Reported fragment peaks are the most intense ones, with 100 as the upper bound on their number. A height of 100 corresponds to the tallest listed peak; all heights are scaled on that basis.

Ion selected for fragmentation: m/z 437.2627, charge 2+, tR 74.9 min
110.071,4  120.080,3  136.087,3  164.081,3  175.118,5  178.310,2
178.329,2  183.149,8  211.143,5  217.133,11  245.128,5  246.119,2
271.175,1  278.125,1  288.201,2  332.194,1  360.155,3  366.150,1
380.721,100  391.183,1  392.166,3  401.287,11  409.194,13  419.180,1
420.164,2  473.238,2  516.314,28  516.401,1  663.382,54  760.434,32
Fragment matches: {"y1": 175.118, "y2": 288.201, "y3": 401.287, "y4": 516.314, "y5": 663.382, "y5++": 332.194, "y6": 760.434, "y6++": 380.721, "b2": 211.143, "b4": 473.238, "y2-NH3": 271.175, "a2": 183.149, "int PF-CO": 217.133, "int PF": 245.128, "int PFD": 360.155, "F immonium": 120.080}
Interpretation: LPFDILR [99%]
Monoisotopic mass: 872.5120 Da | Precursor mass error: -1.3 ppm | Matched intensity: 88% | Backbone bonds with an ion: 6 of 6 | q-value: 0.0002 | Order taken from the database: none

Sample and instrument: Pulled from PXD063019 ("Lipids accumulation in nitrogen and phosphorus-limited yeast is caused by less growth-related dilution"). Organisms in this study: Yarrowia lipolytica and Rhodotorula toruloides. Experimental condition: strain: IFO0880; material: cells; method: label-free data-dependent acquisition, Orbitrap Fusion Lumos. Proteins were digested with trypsin. Fragmentation by HCD.